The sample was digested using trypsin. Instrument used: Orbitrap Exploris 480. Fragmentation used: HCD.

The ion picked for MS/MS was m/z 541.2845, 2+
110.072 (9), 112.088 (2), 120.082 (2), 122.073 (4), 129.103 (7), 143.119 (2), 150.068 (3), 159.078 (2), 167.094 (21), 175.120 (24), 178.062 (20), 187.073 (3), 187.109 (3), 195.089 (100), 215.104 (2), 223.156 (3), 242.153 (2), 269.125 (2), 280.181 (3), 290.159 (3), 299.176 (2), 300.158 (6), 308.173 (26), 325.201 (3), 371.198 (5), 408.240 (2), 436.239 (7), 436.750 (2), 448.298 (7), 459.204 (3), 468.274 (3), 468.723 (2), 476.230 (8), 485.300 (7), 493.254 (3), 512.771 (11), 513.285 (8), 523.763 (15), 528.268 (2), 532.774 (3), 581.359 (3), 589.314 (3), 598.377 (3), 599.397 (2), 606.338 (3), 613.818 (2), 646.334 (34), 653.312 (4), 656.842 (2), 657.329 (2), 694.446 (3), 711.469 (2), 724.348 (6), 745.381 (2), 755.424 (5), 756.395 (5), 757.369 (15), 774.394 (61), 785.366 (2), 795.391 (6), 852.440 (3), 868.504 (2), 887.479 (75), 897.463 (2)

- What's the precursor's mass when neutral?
  1080.554 Da, obtained as 2 × (m/z − 1.00728).

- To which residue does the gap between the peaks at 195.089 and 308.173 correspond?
  Spacing 113.084 -> leucine or isoleucine (L/I), residue mass 113.084.

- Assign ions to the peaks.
  y1 175.120
y3 476.230
y4 589.314
y5 646.334
y6 774.394
y7 887.479
y8++ 512.771
b2 195.089
b3 308.173
b5 493.254
b6 606.338
y3-NH3 459.204
y6-NH3 757.369
b3-H2O 290.159
a2 167.094
a3 280.181
p-NH3++ 532.774
IQ internal 242.153
imm. H 110.072
imm. R-NH3 112.088

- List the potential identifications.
  GHIQGIWDR
Est. probability: 99%
Looks chimeric with: GELAILPGRR [z=2] - b2 187.073, b3 300.158, b4 371.198, y4 485.300, y6 711.469